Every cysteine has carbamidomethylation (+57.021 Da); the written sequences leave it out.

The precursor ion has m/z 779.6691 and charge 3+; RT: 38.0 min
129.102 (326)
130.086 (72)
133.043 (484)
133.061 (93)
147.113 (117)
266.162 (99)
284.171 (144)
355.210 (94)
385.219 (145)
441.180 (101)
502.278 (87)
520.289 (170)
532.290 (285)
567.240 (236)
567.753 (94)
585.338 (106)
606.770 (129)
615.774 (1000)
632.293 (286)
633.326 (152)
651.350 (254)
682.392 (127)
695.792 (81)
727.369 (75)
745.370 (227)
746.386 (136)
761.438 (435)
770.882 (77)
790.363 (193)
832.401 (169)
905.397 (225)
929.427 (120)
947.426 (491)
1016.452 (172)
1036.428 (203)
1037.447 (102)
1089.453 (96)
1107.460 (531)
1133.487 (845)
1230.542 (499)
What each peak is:
ion	m/z
y1	147.113
y2	284.171
y3	355.210
y4	502.278
y6	790.363
y7	905.397
y8	1036.428
y9	1133.487
y9^2	567.240
y10	1230.542
y10^2	615.774
y11^2	695.792
b6	632.293
b7	745.370
b8	832.401
b9	947.426
b10	1107.460
y1-H2O	129.102
y1-NH3	130.086
y2-H2O	266.162
y10-H2O^2	606.770
b7-H2O	727.369
b9-H2O	929.427
b10-H2O	1089.453
int PPMD	441.180
imm(C(cam))	133.043
Putative peptide: KTDASELSDCPPMDCQFAHK (confidence 99%)
Theoretical neutral mass: 2335.9872 Da
Explained intensity: 75%
Bond coverage: 13 of 19
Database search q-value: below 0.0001
Order taken from the database: K1-E6, C15-Q16

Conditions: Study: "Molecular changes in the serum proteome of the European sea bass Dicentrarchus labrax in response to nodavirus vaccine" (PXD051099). Source species: Dicentrarchus labrax. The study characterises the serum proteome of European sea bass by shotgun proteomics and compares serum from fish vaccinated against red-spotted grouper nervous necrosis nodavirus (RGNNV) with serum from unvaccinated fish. Recorded for this sample: material: blood serum. Proteolytic enzyme: trypsin. Acquisition was done on Orbitrap Exploris 480.